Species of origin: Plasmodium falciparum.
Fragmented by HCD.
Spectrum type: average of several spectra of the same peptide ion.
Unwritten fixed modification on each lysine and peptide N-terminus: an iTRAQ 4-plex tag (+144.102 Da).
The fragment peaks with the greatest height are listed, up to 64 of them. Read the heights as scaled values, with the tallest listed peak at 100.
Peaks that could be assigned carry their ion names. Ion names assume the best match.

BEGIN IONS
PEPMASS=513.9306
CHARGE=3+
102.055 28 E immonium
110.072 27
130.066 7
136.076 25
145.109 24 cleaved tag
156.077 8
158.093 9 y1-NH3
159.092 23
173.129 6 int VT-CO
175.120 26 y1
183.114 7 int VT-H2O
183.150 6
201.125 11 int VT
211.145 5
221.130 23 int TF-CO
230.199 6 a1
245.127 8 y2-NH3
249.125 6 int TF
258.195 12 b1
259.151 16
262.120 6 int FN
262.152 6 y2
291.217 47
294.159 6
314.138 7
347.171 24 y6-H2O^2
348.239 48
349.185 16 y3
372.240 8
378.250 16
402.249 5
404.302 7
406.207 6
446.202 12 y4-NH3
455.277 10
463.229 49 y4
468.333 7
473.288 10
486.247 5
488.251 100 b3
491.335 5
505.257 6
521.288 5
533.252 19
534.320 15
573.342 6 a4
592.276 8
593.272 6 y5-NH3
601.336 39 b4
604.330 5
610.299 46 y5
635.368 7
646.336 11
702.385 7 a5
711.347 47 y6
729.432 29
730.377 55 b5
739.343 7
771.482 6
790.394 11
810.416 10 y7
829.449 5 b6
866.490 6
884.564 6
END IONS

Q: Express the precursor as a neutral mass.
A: With 1.00728 as the proton mass, (m/z − 1.00728) × 3 = 1538.770 Da.

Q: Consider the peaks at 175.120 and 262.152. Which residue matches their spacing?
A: The residue mass of serine (S) is 87.032, which matches the gap of 87.032.

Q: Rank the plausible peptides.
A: LDDLEVTFNSSR, probability 99%

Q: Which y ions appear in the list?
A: y1, y2, y3, y4, y5, y6 and y7.

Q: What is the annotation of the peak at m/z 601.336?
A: m/z 601.336 corresponds to b4, i.e. the first 4 residues (LDDL), charge 1+.

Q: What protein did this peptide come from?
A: P-type sodium-transporting ATPase4 (ATP4, A0A143ZZK9), residues 607 to 618.

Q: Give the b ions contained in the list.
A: b1, b3, b4, b5 and b6.